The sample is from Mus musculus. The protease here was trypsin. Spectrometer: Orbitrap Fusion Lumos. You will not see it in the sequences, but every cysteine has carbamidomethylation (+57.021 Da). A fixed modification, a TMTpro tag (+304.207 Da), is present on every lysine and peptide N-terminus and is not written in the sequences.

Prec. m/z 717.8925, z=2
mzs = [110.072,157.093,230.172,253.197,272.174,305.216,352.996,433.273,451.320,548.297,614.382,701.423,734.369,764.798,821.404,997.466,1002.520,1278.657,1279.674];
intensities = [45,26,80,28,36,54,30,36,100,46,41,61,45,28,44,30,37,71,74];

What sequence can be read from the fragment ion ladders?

Taking the precursor at m/z 717.8925 with its charge of 2+, we get a neutral mass of 1433.770 Da.

From a start of water plus a proton (19.018), the y ions read from the C-terminal end:
y1 451.320: +432.302 = K(+304.21)
y2 614.382: +163.062 = Y
y3 701.423: +87.041 = S
y 1002.520: +301.097 = possibly D + W (order not shown)
Spacing between the final y ion and MH+: 432.26 = Q with the terminal +304.21

b-ion series, N-terminus onward, starting at 1.007 (a proton):
b1 433.273: +432.266 = Q with the terminal +304.21
b2 548.297: +115.024 = D
b 734.369: +186.072 = possibly W, or A + D, or E + G (order not shown)
b 821.404: +87.035 = S
From the final b ion to the whole peptide (MH+ minus water): 595.36 = possibly K(+304.21) + Y (order not shown)

The steps fix QD{186.072}SYK, where a mass stands for residues that they leave open.

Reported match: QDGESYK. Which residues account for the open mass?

186.072: GE, 186.064 by calculation
Calculated mass 1433.765 Da; observed 1433.770 Da.

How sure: 99%
What each peak is: 305.216 -> intact tag, 433.273 -> b1, 451.320 -> y1, 548.297 -> b2, 614.382 -> y2, 701.423 -> y3, 734.369 -> b4, 821.404 -> b5, 1002.520 -> y6